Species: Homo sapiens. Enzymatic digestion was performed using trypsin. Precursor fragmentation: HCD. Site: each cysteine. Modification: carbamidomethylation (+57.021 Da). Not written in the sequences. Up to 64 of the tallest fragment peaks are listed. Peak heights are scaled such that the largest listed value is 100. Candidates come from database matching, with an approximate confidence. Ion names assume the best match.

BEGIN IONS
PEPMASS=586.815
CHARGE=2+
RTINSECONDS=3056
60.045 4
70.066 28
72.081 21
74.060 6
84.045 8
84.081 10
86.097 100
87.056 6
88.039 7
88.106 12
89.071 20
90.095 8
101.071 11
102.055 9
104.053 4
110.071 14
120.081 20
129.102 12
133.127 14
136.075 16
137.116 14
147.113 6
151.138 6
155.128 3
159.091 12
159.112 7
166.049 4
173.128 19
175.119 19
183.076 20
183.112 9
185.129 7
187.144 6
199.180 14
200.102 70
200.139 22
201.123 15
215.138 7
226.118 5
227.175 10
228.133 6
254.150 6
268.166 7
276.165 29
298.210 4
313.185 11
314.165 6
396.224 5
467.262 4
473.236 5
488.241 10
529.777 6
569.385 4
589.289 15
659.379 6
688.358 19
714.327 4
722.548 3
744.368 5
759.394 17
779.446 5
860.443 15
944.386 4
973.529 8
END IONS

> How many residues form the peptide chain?
Residues: 11.

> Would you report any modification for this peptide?
None.

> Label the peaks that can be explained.
ion	m/z
y1	175.119
y2	276.165
y4	488.241
y5	589.289
y6	688.358
y7	759.394
y8	860.443
y9	973.529
b2	200.102
b3	313.185
b2-NH3	183.076
b4-H2O	396.224
b5-H2O	467.262
int. VT-CO	173.128
int. VT-H2O	183.112
int. LT-CO	187.144
int. VT	201.123
int. LT	215.138
imm P	70.066
imm V	72.081
imm T	74.060
imm Q-NH3	84.045
imm L/I	86.097
imm D	88.039
imm Q	101.071

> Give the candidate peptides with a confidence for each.
AQLTAVTPDTR, 99%

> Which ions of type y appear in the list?
y1, y2, y4, y5, y6, y7, y8 and y9.

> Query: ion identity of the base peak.
The identity of the m/z 86.097 peak is imm L/I: the immonium ion of leucine or isoleucine.

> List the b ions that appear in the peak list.
b2 and b3.

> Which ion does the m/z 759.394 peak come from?
The peak at m/z 759.394 is the ion y7, which here means the last 7 residues (AVTPDTR), charge 1+.